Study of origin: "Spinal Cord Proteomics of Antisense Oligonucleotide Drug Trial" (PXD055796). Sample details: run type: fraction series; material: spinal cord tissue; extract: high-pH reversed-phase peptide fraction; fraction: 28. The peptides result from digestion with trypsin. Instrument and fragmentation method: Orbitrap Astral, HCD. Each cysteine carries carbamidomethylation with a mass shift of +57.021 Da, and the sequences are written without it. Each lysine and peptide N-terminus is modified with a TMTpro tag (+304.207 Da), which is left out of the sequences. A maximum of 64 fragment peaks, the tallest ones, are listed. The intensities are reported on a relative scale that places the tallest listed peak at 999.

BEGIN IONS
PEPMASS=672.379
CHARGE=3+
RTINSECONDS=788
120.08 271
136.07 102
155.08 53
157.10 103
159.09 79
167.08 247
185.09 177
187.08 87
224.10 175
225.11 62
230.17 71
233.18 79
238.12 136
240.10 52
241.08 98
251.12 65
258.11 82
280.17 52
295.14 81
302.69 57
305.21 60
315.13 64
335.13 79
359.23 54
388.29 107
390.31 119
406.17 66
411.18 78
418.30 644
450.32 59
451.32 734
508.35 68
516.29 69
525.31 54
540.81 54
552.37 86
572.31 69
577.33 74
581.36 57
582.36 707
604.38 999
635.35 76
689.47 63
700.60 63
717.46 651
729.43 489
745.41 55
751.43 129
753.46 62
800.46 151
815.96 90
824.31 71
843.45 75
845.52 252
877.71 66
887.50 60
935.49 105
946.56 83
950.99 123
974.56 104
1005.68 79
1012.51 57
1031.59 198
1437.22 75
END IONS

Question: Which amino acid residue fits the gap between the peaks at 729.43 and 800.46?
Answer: Gap of 71.03 observed, consistent with residue mass 71.04 for alanine (A).

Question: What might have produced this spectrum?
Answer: LWIQEGPSAFMK
Estimated confidence: 99%

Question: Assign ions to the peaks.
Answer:
120.08  F immonium
155.08  internal GP
157.10  internal PS-CO
159.09  W immonium
167.08  internal PS-H2O
185.09  internal PS
240.10  internal QE-H2O
258.11  internal QE
305.21  intact tag
315.13  internal QEG
390.31  a1
418.30  b1
451.32  y1
582.36  y2
604.38  b2
689.47  a3
717.46  b3
729.43  y3
800.46  y4
845.52  b4
887.50  y5
946.56  a5
974.56  b5
1031.59  b6